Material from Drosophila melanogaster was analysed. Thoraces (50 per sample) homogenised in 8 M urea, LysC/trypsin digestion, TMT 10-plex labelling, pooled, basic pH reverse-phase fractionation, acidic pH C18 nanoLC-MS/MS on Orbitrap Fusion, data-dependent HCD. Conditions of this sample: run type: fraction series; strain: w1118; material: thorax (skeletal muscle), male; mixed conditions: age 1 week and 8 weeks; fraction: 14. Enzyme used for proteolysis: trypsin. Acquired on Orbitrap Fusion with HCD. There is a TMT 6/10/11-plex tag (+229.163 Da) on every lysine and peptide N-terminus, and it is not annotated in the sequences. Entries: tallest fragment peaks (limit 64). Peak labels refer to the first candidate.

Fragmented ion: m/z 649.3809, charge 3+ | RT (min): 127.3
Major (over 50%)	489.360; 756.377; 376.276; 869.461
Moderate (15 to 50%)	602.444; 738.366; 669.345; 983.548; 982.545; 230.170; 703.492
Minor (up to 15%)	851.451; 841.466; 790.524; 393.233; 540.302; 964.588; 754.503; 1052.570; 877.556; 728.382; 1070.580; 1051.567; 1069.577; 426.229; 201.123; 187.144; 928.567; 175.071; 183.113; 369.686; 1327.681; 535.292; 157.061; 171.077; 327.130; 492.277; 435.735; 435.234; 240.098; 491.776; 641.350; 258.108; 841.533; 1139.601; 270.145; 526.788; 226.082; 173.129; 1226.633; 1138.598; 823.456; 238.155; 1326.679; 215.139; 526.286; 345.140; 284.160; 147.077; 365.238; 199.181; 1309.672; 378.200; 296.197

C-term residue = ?
Lysine, K.

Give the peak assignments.
y1 +K (376.276), y2 +L (489.360), y3 +L (602.444), y4 +T (703.492), y5 +S (790.524), y6 +S (877.556), y7 +S (964.588), b1 +Y (393.233), b2 +F (540.302), b3 +E (669.345), b4 +S (756.377), b5 +I (869.461), b6 +L (982.545), b7 +S (1069.577), b4-H2O (738.366), b5-H2O (851.451), b7-H2O (1051.567), b8-H2O (1138.598), b10-H2O (1326.679), a1 (365.238), a3 (641.350), a4 (728.382), a5 (841.466), int SS-CO (147.077), int SS-H2O (157.061), int SI-CO (173.129), int SS (175.071), int SI-H2O (183.113), int TL-CO (187.144), int SI (201.123), int TL (215.139), tag ion (230.170), b6 isotope (983.548), b7-H2O isotope (1052.570), b7 isotope (1070.580), b8-H2O isotope (1139.601)

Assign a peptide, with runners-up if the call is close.
YFESILSSSTLLK - confident